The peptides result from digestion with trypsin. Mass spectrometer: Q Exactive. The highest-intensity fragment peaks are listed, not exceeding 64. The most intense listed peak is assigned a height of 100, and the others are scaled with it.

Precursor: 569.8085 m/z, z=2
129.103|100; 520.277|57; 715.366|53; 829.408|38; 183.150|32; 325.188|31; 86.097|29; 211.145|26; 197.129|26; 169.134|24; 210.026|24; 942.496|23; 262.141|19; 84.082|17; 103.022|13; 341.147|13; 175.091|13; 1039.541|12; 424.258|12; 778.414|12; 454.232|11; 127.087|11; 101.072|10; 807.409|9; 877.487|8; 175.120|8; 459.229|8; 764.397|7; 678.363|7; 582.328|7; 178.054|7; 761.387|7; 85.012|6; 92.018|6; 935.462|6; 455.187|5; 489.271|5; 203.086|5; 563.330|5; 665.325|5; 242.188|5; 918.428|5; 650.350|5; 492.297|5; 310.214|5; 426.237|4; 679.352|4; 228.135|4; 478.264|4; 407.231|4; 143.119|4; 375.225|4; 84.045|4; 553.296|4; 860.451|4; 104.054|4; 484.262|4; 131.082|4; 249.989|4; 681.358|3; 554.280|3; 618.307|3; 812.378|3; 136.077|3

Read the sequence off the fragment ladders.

Converting the precursor at m/z 569.8085 (2+) to neutral mass gives 1137.602 Da.

The y series goes from the C-terminus, and its starting value is water plus a proton (19.018):
y2 262.141: +243.123 = tentatively D + K, or R + S, order unknown
y3 375.225: +113.084 = L/I
y4 489.271: +114.046 = N
y5 618.307: +129.036 = E
y6 715.366: +97.059 = P
y7 829.408: +114.042 = N
y8 942.496: +113.088 = L/I
y9 1039.541: +97.045 = P
Last y -> MH+ (whole peptide): 99.07 = V

b ladder (N-terminus first), start = proton (1.007):
b2 197.129: +196.122 = tentatively P + V, order unknown
b3 310.214: +113.085 = L/I
b4 424.258: +114.044 = N
b6 650.350: +226.092 = tentatively E + P, order unknown
b7 764.397: +114.047 = N
b8 877.487: +113.090 = L/I
Mass difference, last b ion to MH+ minus H2O: 243.11 = tentatively D + K, or G + W, order unknown

Putting the steps together: VPLNPENL{243.123}. This is not a full sequence. Any L could be I.

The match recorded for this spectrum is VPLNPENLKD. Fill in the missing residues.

KD weighs 243.122, for the gap of 243.123.
Peptide mass: 1137.603 Da (calculated).

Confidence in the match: 0.99
Peaks accounted for:
84.045 immonium E-H2O
84.082 immonium K-NH3
86.097 immonium L/I
169.134 a2
183.150 int. PL-CO
197.129 b2
211.145 int. PL
228.135 int. LN
242.188 int. LK
262.141 y2
310.214 b3
325.188 int. PLN
341.147 int. NPE
375.225 y3
407.231 b4-NH3
424.258 b4
454.232 int. LNPE
489.271 y4
520.277 y9 2+
582.328 int. PENLK
618.307 y5
650.350 b6
665.325 int. PLNPEN
715.366 y6
764.397 b7
812.378 y7-NH3
829.408 y7
860.451 b8-NH3
877.487 b8
942.496 y8
1039.541 y9
Another precursor seems to contribute: AMQEDAAVFR/2 at m/z 569.27, with y1 175.120, b2 203.086, y4 492.297, y5 563.330, y6 678.363, y7 807.409, y8 935.462